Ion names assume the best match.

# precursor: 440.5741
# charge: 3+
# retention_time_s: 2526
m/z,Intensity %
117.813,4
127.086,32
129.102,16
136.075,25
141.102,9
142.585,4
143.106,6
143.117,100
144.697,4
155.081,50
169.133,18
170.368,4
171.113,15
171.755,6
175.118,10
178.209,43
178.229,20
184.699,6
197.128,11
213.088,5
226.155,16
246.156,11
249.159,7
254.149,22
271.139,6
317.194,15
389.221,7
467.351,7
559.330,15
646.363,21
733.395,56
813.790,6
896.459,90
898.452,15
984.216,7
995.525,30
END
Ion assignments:
127.086: int GP-CO
136.075: immonium Y
143.117: a2
155.081: int GP
169.133: int PV-CO
171.113: b2
175.118: y1
197.128: int PV
246.156: y2
254.149: int GPV
317.194: y3
559.330: y4
646.363: y5
733.395: y6
896.459: y7
995.525: y8
Candidate: GIGPVYSSK[GG]AAR - 0.99
Modified residues: a diglycine remnant of ubiquitin on K9 | Monoisotopic mass: 1318.6993 Da | Mass error: +0.8 ppm | Backbone bonds with an ion: 9 of 11 | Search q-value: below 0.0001 | Protein's organism: Homo sapiens

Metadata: Sample origin: Homo sapiens. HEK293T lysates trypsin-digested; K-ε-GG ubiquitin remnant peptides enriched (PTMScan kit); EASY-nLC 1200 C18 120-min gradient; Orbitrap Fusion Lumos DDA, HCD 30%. Sample details: strain: HEK293T; material: cells; genotype: mysterin RING finger mutant (H4014N) overexpression; extract: K-ε-GG ubiquitin remnant peptide enrichment. Proteins were cut into peptides with trypsin. The measurements used Orbitrap Fusion Lumos as the mass spectrometer and HCD for fragmentation.